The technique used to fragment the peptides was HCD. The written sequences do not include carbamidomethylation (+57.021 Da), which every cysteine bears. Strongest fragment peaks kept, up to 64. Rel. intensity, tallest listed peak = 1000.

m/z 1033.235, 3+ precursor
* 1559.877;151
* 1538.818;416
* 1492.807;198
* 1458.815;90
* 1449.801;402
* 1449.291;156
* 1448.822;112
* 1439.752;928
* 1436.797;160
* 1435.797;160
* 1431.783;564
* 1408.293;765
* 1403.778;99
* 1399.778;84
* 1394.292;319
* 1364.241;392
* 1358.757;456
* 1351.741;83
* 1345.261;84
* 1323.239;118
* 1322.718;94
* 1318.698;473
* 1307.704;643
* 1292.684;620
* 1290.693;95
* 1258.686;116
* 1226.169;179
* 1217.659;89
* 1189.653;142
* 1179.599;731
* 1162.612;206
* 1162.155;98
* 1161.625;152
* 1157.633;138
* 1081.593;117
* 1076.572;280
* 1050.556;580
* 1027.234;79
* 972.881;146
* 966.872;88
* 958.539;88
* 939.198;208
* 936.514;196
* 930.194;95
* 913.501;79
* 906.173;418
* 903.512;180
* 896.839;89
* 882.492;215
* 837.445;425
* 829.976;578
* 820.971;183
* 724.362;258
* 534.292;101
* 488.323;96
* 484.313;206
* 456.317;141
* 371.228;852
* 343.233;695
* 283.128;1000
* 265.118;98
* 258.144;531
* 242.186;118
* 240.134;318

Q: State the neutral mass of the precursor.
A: From (m/z − 1.00728) × 3 we get 3096.683 Da.

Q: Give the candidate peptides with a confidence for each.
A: ISGLIYEETRGVLKVFLENVIRDAVTY
Assignment confidence: almost certain
Alternative assignments: n/a

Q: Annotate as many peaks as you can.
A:
240.134	b3-H2O
242.186	int(LK)
258.144	b3
265.118	y2-H2O
283.128	y2
343.233	a4
371.228	b4
456.317	a5
484.313	b5
488.323	int(LKVF)
724.362	y6
820.971	b15-H2O 2+
829.976	b15 2+
837.445	y7
903.512	b16 2+
936.514	y8
1027.234	precursor-H2O 3+
1050.556	y9
1081.593	b19 2+
1162.612	b10
1179.599	y10
1217.659	y21-NH3 2+
1226.169	y21 2+
1292.684	y11
1307.704	y22 2+
1318.698	b12
1323.239	b23 2+
1358.757	b24 2+
1364.241	y23 2+
1399.778	b25-NH3 2+
1408.293	b25 2+
1431.783	b13
1439.752	y12
1449.291	y25 2+
1449.801	b26-H2O 2+
1458.815	b26 2+
1492.807	y26 2+
1538.818	y13
1559.877	b14

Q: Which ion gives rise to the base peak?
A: Ion y2 is the peak at m/z 283.128: the last 2 residues (TY), charge 1+.

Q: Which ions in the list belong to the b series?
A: b3, b4, b5, b10, b12, b13, b14, b15, b16, b19, b23, b24, b25 and b26.